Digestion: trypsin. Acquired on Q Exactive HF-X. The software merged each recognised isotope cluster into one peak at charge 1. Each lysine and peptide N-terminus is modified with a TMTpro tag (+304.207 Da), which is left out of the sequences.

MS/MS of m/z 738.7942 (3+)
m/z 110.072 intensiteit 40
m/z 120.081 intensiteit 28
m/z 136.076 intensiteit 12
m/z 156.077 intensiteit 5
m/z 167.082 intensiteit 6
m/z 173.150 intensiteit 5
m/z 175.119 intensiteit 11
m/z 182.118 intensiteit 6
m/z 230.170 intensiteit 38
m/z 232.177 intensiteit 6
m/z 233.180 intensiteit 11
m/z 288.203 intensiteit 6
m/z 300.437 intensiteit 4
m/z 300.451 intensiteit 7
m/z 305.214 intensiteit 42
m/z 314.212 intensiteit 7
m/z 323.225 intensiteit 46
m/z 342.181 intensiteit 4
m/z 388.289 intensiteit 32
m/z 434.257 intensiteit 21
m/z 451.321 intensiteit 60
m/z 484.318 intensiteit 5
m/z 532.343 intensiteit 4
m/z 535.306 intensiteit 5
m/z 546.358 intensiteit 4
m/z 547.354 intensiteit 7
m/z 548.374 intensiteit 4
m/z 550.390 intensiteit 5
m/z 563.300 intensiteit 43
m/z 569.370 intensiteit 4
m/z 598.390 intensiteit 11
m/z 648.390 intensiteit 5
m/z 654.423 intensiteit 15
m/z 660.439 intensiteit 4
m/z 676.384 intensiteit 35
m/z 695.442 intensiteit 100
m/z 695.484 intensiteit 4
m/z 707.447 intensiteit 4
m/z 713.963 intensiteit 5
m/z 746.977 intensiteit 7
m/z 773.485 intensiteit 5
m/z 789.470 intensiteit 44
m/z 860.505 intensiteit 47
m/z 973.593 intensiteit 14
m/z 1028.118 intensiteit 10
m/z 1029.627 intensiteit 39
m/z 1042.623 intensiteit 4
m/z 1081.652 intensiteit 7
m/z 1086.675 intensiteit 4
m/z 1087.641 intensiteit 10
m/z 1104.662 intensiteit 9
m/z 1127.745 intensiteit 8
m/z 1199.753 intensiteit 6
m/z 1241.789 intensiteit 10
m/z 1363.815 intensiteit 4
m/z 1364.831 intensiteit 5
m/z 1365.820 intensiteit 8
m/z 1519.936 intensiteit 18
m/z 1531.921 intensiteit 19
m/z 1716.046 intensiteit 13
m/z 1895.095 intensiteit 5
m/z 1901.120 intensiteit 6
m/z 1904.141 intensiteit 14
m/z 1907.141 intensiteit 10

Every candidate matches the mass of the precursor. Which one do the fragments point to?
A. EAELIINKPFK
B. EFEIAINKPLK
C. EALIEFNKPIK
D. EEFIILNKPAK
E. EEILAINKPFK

Pick E, EEILAINKPFK.

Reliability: 99%
Labelled peaks: 120.081 = immonium F, 305.214 = whole tag, 434.257 = b1, 451.321 = y1, 535.306 = a2, 547.354 = int. NK, 563.300 = b2, 598.390 = y2, 648.390 = a3, 660.439 = int. INK, 676.384 = b3, 695.442 = y3, 789.470 = b4, 860.505 = b5, 973.593 = b6, 1087.641 = b7, 1127.745 = y4, 1241.789 = y5, 1519.936 = b8